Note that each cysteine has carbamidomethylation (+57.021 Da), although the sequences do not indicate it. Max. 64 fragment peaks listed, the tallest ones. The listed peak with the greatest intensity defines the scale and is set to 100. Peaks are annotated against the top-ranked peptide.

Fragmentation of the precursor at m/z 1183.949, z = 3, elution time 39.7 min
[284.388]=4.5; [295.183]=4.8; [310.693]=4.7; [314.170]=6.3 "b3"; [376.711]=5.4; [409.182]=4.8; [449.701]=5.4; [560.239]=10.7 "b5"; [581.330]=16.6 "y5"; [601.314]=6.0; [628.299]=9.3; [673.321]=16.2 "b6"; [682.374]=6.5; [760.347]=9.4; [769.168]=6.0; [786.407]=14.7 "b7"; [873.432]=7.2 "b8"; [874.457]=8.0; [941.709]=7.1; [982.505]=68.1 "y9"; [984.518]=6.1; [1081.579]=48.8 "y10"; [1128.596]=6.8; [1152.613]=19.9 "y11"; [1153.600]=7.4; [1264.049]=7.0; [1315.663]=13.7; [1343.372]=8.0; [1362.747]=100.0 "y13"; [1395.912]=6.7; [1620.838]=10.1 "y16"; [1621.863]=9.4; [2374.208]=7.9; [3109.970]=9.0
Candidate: AEIMDLLSPIGGVYQAGTLSGNPLAVCAGLSALYK
Posterior probability: 90%
Could also be: -
Modifications: only the fixed ones | Formula: C158H257N39O49S2 | Matched intensity: 66% | Bond coverage: 11 of 34 | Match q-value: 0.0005 | Source protein: Glutamate-1-semialdehyde 2,1-aminomutase (hemL, Q9ZMD0) | Neutral mass: 3548.825 Da | Order not shown by the fragments: A1-I3, M4-D5, P9-L19, S20-N22, P23-L24, C27-L30, S31-K35

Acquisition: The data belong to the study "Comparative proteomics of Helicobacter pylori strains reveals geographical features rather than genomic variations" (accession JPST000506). Experimental condition: organism: Helicobacter pylori. Digested with trypsin.